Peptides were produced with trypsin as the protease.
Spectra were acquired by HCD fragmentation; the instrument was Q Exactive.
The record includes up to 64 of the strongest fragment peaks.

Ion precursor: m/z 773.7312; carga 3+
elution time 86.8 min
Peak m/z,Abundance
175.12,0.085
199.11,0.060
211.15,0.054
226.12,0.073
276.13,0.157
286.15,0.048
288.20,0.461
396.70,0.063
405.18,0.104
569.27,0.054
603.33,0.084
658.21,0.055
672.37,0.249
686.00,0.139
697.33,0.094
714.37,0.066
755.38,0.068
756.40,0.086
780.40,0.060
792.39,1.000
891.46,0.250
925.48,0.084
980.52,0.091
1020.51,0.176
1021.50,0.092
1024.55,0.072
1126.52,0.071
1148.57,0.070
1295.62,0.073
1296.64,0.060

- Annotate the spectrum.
  y1: 175.12
internal TP: 199.11
internal PL: 211.15
internal FQ: 276.13
b2: 286.15
y2: 288.20
y6^2+: 396.70
internal FQE: 405.18
b6-H2O: 697.33
y6: 792.39
y7: 891.46
b8: 925.48
y8: 1020.51
b9: 1024.55
y9: 1148.57
y10: 1295.62

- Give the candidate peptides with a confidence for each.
  VWEQATPLVFQEVPYEDIR (almost certain)